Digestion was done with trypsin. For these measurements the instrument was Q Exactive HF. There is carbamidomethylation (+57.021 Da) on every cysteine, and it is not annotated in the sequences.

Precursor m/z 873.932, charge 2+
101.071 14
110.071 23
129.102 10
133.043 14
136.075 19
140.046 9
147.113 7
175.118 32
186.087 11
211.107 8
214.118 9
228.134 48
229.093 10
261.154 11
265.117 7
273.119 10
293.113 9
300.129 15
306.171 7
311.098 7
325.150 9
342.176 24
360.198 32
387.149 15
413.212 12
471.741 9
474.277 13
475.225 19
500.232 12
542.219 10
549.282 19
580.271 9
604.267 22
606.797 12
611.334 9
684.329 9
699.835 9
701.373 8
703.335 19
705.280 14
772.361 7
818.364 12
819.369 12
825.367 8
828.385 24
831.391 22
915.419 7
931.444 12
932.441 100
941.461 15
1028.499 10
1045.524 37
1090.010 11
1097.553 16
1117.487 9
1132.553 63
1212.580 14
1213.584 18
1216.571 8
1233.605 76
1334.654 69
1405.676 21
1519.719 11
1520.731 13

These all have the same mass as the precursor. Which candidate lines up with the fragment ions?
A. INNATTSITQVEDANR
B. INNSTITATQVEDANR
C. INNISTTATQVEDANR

INNATTSITQVEDANR, candidate A. In terms of matched b and y ions, the counts are 16 for A, 11 for B and 11 for C.

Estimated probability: 0.99
Fragment ions:
mz,ion
101.071,Imm-Q
175.118,y1
186.087,internal-NA
211.107,b2-NH3
228.134,b2
229.093,internal-NN
300.129,internal-NNA
325.150,b3-NH3
342.176,b3
360.198,y3
413.212,b4
475.225,y4
604.267,y5
684.329,b7-H2O
703.335,y6
831.391,y7
915.419,y8-NH3
932.441,y8
1028.499,y9-NH3
1045.524,y9
1132.553,y10
1216.571,y11-NH3
1233.605,y11
1334.654,y12
1405.676,y13
1519.719,y14
1520.731,y14 isotope